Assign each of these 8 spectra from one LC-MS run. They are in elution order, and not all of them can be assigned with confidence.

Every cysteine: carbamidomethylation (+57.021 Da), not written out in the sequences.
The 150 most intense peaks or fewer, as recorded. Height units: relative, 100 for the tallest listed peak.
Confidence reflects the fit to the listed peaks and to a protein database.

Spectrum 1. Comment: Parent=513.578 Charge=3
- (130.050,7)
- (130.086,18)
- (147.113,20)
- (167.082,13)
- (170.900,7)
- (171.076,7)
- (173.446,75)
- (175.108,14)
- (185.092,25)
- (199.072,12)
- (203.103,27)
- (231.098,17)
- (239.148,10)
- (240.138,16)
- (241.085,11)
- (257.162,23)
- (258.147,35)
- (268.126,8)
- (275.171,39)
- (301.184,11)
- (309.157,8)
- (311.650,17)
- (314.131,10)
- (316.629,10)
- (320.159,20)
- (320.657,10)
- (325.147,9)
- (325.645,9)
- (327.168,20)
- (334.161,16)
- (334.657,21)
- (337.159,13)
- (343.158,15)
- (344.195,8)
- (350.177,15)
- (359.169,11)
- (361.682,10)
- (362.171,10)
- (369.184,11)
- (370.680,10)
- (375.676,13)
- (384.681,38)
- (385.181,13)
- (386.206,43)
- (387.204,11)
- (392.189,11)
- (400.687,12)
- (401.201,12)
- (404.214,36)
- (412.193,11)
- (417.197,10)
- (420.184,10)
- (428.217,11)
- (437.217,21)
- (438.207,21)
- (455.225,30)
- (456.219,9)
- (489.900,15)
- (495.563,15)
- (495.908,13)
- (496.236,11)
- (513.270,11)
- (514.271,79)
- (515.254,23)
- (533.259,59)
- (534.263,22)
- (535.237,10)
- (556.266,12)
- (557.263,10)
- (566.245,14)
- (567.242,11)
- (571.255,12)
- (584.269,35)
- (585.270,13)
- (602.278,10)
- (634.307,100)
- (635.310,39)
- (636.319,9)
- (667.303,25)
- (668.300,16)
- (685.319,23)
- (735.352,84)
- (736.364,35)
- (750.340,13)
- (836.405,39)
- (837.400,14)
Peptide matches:
1. ESKQETTTTEEQK: very high, 99%
Cleavages seen: 8 of 12; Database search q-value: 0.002; Taxon: Fusobacterium nucleatum; Order not fixed by the main ion series: E1-E5
Fragment annotation:
147.113 → y1
275.171 → y2
404.214 → y3
533.259 → y4
634.307 → y5
735.352 → y6
836.405 → y7
602.278 → b5
130.086 → y1-17
257.162 → y2-18
258.147 → y2-17
386.206 → y3-18
515.254 → y4-18
199.072 → b2-18
327.168 → b3-18
455.225 → b4-18
584.269 → b5-18
685.319 → b6-18
343.158 → b6-18^2+
175.108 → internal TT-28
185.092 → internal TT-18
203.103 → internal TT
231.098 → internal ET
344.195 → internal SKQ
534.263 → y4 M+1
585.270 → b5-18 M+1
635.310 → y5 M+1
636.319 → y5 M+2

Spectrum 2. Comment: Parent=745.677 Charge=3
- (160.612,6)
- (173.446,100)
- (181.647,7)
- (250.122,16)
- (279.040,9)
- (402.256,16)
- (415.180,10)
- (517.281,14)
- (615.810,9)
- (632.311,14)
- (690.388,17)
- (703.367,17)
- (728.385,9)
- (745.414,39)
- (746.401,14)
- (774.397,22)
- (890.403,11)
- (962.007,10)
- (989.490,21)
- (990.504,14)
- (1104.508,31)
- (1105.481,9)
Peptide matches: no peptide assigned

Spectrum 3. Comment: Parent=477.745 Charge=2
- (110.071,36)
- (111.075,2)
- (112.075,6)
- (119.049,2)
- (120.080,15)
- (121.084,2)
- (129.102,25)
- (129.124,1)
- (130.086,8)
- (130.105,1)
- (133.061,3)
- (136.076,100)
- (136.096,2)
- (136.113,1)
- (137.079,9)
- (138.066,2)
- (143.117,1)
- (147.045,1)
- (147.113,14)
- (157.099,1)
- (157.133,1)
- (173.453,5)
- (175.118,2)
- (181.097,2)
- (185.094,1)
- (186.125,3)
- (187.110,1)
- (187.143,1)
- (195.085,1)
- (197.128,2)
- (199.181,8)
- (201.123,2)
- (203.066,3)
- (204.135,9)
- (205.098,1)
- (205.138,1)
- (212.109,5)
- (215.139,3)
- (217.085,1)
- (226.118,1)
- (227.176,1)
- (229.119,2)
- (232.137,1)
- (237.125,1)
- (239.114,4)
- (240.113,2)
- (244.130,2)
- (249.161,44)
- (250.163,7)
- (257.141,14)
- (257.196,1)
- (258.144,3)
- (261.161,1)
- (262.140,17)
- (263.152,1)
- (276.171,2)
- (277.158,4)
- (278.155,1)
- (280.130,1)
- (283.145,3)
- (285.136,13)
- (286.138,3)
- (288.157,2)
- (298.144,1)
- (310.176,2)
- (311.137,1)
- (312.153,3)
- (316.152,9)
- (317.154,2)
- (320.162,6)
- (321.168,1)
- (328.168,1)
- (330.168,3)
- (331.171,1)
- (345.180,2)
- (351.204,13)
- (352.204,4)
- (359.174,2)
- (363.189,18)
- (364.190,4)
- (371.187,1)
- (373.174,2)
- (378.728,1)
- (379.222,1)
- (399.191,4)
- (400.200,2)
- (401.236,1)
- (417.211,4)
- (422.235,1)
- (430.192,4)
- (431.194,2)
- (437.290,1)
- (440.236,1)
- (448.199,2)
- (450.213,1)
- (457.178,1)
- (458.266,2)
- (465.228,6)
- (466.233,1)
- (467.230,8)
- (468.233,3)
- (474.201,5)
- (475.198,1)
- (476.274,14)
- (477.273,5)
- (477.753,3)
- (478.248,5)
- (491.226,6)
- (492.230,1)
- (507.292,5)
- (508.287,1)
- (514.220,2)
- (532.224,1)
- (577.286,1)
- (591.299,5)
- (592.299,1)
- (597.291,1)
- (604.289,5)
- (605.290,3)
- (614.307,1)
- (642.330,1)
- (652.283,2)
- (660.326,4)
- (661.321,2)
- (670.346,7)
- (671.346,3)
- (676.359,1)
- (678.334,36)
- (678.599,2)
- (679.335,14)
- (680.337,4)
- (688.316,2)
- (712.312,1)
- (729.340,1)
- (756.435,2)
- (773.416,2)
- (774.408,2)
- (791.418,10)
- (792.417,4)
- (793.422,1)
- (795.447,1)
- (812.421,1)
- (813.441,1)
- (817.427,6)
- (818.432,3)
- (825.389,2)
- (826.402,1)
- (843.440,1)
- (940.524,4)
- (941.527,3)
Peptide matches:
1. YLSDLTDK: high, 85%
Cleavages seen: 6 of 7; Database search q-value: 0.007; Taxon: Fusobacterium nucleatum; Order not fixed by the main ion series: D4-L5
Fragment annotation:
147.113 → y1
262.140 → y2
363.189 → y3
591.299 → y5
678.334 → y6
791.418 → y7
277.158 → b2
129.102 → y1-18
130.086 → y1-17
244.130 → y2-18
345.180 → y3-18
458.266 → y4-18
660.326 → y6-18
249.161 → a2
187.143 → internal LT-28
197.128 → internal LT-18
201.123 → internal LS
203.066 → internal SD
215.139 → internal LT
229.119 → internal DL
316.152 → internal LSD
330.168 → internal DLT
136.076 → immonium Y
130.105 → y1-18 M+1
137.079 → immonium Y M+1
250.163 → a2 M+1
317.154 → internal LSD M+1
331.171 → internal DLT M+1
364.190 → y3 M+1
592.299 → y5 M+1
679.335 → y6 M+1
680.337 → y6 M+2
792.417 → y7 M+1
793.422 → y7 M+2

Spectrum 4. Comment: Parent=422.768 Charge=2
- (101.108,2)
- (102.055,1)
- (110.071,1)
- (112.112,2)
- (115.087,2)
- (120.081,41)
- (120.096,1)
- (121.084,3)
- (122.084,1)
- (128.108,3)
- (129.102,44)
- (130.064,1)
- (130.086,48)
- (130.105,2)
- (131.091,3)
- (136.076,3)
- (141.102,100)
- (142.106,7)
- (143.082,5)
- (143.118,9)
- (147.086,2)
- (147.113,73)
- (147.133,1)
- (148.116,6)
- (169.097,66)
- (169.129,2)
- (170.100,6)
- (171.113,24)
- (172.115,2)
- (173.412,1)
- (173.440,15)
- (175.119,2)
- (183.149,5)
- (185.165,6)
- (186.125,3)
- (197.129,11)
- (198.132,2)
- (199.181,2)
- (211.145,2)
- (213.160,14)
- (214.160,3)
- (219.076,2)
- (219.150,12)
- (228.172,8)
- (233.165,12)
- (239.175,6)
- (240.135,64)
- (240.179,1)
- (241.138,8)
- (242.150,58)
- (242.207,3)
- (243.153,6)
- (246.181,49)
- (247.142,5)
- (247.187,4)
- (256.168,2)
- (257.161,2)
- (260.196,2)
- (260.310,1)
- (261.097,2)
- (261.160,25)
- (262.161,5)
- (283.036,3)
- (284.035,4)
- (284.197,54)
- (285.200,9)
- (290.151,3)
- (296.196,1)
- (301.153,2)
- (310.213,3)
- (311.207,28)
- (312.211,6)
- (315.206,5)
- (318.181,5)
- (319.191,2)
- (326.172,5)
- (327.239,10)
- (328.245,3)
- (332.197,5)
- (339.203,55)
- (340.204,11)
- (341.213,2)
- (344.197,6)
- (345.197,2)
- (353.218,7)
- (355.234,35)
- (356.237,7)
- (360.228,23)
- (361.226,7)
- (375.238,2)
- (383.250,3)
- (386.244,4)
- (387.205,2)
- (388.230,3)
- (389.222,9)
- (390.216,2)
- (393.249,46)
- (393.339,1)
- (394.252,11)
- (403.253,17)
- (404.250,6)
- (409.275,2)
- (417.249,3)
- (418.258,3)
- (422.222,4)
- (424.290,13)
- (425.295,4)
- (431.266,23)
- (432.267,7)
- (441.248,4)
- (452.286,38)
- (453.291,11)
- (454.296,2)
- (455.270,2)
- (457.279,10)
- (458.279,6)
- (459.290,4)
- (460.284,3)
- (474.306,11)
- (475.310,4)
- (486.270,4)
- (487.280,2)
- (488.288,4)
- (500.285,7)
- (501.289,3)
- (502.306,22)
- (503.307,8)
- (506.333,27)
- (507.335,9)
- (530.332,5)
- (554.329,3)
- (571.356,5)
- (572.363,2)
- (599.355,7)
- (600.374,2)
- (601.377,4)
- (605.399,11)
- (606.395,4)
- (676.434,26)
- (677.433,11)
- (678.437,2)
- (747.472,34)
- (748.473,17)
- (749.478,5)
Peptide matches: unknown

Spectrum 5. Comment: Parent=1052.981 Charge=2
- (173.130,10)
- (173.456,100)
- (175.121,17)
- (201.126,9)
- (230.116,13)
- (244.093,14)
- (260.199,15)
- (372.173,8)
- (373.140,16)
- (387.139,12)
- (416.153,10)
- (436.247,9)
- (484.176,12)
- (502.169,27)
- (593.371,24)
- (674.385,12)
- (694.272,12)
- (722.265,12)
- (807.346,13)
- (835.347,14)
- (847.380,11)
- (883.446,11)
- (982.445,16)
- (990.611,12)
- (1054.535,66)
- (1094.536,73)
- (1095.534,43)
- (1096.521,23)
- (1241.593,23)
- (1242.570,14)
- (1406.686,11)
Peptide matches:
1. VTQNEEYFPCEDGYLLK: high, 90%
Cleavages seen: 5 of 16; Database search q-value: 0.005; Taxon: Fusobacterium nucleatum; Order not fixed by the main ion series: V1-T2, Q3-Y7, P9-D12, G13-L15, L16-K17
Fragment annotation:
260.199 → y2
593.371 → y5
1094.536 → y9
1241.593 → y10
201.126 → b2
173.130 → a2
373.140 → internal NEE
387.139 → internal PCE
502.169 → internal PCED
1095.534 → y9 M+1

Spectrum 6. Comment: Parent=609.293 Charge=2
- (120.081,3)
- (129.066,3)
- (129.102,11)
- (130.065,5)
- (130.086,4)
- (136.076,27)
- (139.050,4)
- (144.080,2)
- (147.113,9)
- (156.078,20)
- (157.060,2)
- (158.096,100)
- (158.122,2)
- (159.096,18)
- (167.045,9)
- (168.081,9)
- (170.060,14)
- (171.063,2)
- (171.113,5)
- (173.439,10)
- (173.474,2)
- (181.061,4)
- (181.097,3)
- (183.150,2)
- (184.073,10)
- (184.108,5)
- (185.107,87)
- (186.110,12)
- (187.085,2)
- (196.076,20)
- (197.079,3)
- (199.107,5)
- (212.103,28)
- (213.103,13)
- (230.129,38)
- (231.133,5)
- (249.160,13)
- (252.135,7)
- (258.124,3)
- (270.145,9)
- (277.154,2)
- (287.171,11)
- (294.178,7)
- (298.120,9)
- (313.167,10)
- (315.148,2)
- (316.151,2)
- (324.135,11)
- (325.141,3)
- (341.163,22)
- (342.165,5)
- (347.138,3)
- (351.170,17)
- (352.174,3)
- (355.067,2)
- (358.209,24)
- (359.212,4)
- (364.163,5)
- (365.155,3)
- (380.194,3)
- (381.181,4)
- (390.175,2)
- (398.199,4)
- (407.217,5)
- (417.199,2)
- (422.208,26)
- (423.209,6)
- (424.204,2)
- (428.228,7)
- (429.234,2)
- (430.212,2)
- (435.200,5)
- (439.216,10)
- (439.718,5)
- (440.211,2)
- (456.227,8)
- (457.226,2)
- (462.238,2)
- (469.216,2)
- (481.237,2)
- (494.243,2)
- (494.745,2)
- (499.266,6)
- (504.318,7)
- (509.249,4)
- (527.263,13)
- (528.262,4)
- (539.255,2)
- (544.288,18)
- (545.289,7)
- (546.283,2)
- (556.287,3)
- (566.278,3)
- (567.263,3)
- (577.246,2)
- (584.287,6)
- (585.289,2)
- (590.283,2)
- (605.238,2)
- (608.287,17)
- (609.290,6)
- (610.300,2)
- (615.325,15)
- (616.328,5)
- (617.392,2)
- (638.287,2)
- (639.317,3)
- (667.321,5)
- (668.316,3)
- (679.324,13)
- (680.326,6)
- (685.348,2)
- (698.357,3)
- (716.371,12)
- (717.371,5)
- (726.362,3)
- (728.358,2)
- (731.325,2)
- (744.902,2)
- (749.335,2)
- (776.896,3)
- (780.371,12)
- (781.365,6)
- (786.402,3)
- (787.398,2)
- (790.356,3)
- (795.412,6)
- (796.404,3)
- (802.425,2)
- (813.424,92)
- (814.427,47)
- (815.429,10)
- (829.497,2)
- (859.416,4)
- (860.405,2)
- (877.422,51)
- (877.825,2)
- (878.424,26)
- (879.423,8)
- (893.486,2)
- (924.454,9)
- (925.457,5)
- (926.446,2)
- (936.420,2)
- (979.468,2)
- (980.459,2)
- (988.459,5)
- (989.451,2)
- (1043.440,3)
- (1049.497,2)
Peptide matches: unassigned

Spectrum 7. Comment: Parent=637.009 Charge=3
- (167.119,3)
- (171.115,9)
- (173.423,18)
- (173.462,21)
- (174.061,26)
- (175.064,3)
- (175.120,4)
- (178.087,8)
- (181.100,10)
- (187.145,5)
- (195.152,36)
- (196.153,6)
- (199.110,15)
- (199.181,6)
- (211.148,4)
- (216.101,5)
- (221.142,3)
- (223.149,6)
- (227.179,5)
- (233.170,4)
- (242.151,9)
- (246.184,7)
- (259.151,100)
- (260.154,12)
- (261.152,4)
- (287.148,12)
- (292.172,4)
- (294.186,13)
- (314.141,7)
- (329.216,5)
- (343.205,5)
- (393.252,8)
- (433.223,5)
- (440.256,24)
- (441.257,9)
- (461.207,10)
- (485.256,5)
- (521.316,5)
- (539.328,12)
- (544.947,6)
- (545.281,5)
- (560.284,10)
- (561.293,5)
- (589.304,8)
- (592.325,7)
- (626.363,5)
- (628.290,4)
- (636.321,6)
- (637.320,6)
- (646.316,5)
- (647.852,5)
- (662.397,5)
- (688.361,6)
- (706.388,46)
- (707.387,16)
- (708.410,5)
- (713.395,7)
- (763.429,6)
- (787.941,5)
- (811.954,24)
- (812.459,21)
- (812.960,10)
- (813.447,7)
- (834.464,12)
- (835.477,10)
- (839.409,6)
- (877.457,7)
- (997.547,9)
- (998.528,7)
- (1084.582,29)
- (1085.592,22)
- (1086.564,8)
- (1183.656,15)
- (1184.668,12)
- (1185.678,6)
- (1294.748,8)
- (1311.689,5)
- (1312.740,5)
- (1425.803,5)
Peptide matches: unidentified

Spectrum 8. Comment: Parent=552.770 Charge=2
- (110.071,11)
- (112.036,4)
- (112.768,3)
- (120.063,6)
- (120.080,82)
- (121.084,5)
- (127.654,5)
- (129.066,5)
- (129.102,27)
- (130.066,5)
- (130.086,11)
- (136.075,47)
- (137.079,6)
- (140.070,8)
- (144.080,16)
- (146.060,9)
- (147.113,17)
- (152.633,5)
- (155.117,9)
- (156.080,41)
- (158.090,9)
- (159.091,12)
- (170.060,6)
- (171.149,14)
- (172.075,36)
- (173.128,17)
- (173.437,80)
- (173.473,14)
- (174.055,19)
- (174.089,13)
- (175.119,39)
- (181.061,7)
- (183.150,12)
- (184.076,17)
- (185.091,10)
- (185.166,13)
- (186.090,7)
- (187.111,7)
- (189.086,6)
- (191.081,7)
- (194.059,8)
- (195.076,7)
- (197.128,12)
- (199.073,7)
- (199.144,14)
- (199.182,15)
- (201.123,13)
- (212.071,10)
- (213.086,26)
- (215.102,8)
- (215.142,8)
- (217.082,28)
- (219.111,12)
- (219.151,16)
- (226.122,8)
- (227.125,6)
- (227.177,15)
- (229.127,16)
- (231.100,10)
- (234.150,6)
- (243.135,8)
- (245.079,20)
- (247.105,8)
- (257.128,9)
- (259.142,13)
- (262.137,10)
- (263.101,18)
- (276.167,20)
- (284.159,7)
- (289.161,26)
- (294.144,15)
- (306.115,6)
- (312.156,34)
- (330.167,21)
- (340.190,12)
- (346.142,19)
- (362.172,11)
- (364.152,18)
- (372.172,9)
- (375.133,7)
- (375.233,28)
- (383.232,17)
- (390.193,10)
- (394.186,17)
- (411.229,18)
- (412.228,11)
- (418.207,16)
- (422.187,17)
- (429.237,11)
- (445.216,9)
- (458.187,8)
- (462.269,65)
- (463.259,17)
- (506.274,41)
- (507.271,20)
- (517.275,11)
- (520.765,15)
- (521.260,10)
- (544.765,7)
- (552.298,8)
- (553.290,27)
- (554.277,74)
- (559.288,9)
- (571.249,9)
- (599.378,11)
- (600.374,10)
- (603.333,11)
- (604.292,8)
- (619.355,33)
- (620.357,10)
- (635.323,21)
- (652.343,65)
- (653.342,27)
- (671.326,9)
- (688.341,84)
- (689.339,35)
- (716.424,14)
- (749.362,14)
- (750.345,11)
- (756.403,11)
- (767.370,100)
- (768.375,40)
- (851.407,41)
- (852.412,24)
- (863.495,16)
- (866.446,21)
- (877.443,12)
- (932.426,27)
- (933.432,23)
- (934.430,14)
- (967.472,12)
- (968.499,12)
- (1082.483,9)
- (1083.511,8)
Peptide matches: none found

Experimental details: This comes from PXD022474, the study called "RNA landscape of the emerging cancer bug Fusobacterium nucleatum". The sample comes from Fusobacterium nucleatum subsp. nucleatum ATCC 23726. Proteolysis was carried out with trypsin. Instrument and fragmentation method: Orbitrap Fusion, HCD.